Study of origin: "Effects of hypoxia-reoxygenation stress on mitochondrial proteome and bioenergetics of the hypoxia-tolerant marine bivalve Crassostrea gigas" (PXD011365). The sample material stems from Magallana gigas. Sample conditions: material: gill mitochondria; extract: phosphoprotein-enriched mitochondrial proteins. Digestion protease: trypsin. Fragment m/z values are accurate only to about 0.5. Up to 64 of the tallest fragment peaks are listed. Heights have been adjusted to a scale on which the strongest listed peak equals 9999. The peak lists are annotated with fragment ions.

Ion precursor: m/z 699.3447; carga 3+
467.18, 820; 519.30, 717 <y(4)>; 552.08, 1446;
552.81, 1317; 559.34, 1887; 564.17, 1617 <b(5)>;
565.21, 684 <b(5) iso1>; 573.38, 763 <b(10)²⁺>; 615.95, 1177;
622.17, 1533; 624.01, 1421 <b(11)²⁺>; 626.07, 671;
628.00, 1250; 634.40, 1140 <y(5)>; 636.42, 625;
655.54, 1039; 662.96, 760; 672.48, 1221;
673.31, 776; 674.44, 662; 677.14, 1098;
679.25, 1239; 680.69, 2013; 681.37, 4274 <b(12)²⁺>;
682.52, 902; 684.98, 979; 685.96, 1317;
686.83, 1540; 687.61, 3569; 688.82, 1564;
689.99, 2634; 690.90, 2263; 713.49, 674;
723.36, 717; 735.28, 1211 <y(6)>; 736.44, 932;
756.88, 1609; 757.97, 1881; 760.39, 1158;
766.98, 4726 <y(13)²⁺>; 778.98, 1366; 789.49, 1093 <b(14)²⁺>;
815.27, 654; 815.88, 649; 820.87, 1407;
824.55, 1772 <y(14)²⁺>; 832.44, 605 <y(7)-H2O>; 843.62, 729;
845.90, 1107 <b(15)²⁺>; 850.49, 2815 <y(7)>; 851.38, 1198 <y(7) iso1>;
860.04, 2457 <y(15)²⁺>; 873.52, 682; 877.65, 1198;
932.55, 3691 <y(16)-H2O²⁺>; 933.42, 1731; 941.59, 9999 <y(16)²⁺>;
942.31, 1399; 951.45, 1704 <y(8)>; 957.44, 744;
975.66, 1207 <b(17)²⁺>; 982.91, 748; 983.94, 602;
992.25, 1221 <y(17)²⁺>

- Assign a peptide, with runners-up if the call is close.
  ITYADPENKLTDTDIC(cam)VK
Chance of being right: 0.99

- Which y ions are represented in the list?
  y4, y5, y6, y7, y8, y13, y14, y15, y16 and y17.